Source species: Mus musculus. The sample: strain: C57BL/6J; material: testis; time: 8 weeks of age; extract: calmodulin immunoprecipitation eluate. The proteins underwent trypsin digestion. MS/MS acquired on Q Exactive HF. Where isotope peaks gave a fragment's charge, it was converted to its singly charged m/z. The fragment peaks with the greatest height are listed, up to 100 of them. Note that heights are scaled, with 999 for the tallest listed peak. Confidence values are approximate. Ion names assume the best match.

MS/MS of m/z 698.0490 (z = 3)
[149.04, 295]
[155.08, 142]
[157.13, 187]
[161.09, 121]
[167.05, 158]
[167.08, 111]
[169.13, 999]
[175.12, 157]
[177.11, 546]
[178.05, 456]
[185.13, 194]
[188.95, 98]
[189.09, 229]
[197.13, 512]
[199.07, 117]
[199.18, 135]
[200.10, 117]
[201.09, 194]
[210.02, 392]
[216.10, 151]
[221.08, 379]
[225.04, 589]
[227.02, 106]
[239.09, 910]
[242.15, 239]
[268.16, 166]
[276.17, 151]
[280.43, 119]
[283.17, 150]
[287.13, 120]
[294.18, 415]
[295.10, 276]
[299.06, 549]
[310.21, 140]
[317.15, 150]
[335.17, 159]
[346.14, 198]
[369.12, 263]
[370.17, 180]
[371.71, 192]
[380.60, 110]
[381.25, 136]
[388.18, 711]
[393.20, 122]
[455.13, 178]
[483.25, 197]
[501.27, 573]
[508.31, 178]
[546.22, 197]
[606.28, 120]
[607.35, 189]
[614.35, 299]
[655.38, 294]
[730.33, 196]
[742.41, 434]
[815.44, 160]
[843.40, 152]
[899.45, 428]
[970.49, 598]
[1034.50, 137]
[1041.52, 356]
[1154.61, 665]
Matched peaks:
mz,ion
294.18,y2
508.31,y4
655.38,y5
899.45,y7
970.49,y8
1041.52,y9
1154.61,y10
189.09,b2
317.15,b3
388.18,b4
501.27,b5
614.35,b6
742.41,b7
276.17,y2-H2O
370.17,b4-H2O
161.09,a2
310.21,int PVL
381.25,int PVLA
Candidate: TSQAILQPVLAAEDFTIFK 99%
Formula: C97H154N22O29 | Calculated mass: 2091.1252 Da | Mass error: -0.0 ppm | Share of listed intensity explained: 35% | Backbone bonds with an ion: 13 of 18 | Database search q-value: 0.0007 | Species: Mus musculus